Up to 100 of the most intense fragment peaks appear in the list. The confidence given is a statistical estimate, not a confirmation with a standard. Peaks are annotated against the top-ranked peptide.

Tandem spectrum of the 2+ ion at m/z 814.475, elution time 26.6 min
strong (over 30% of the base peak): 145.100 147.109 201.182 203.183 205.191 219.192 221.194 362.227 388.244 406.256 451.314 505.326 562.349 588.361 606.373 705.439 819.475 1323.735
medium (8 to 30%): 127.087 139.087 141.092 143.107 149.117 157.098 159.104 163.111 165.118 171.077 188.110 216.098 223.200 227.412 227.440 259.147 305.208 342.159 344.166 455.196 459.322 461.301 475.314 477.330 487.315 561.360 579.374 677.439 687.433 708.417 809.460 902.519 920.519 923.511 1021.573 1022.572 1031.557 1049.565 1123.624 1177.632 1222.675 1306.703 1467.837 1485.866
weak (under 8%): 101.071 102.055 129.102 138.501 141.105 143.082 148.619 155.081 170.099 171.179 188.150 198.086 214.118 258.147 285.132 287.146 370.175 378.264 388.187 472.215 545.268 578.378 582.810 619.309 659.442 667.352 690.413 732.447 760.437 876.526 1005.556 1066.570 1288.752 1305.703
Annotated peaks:
406.256	b1
451.314	y1
606.373	b3
505.326	b2
588.361	b3-H2O
819.475	b5
562.349	y2-NH3
705.439	b4
305.208	cleaved tag
487.315	b2-H2O
579.374	y2
687.433	b4-H2O
809.460	y4
923.511	y5
708.417	y3
1123.624	y7
1022.572	y6
902.519	b6-H2O
1222.675	y8
477.330	a2
1031.557	b7-H2O
561.360	y2-H2O
920.519	b6
1177.632	b8
1049.565	b7
1021.573	a7
101.071	imm(Q)
578.378	a3
378.264	a1
1005.556	y6-NH3
690.413	y3-H2O
102.055	imm(E)
Call: (itraq8)-TVTVNTEQK(itraq8)
Reliability: 99%
Modifications: an iTRAQ 8-plex tag on the N-terminus and an iTRAQ 8-plex tag on K9 | Elemental formula: C56[13C]14H122N18[15N]2O23 | Intensity explained: 41% | Cleavages seen: 8 of 8 | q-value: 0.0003 | Organism: Capra hircus | Measured neutral mass: 1626.935 Da | Residues the ladder does not order: none

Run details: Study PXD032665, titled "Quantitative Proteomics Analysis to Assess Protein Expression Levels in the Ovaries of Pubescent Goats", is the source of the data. This one is from Capra hircus. Experimental condition: strain: Anhui white goat; material: ovary; itraq mix: prepubertal and pubertal ovaries. Digestion was done with trypsin. Acquisition instrument: Q Exactive HF.